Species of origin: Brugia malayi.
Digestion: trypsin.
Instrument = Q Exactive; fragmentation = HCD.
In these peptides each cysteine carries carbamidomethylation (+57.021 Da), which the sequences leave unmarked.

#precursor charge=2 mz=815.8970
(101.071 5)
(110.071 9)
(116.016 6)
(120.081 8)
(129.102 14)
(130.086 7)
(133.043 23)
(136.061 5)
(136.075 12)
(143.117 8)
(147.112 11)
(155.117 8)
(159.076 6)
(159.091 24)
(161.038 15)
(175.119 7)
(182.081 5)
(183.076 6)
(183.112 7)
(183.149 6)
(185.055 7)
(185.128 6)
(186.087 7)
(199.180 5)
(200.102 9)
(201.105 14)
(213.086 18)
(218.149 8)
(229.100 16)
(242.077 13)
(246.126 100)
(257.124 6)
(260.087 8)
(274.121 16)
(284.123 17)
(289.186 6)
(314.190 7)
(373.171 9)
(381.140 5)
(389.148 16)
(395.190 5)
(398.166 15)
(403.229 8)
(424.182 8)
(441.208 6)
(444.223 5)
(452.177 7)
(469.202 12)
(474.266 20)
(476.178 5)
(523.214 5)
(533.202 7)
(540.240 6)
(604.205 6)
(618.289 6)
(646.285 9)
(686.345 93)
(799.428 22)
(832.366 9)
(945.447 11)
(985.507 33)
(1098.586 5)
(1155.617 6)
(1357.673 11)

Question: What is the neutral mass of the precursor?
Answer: 1629.779 Da, found by subtracting 1.00728 from the m/z and multiplying the difference by 2.

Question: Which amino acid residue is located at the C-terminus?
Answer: K, lysine.

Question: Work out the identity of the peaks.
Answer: y1 +K (147.11), y2 +A (218.15), y3 +A (289.19), y4 +N (403.23), y5 +A (474.27), y7 +PD (686.35), y8 +I (799.43), y9 +W (985.51), y10 +L (1098.59), y11 +G (1155.62), y13 +DS (1357.67), b2 +CI (274.12), b3 +D (389.15), b4 +S (476.18), b5 +G (533.20), b6 +L (646.29), b7 +W (832.37), b8 +I (945.45), y1-H2O (129.10), y1-NH3 (130.09), a1 (133.04), a2 (246.13), a6 (618.29), int AN (186.09), int PD (213.09), int DSG-H2O (242.08), int ANA (257.12), int DSG (260.09), int PDA (284.12), int IDSG (373.17), int PDAN (398.17), int SGLW (444.22), int PDANA (469.20), int PDANAA (540.24), immonium W (159.09)

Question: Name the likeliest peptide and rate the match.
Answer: CIDSGLWIPDANAAK
Estimated confidence: secure, 99%
Next best: -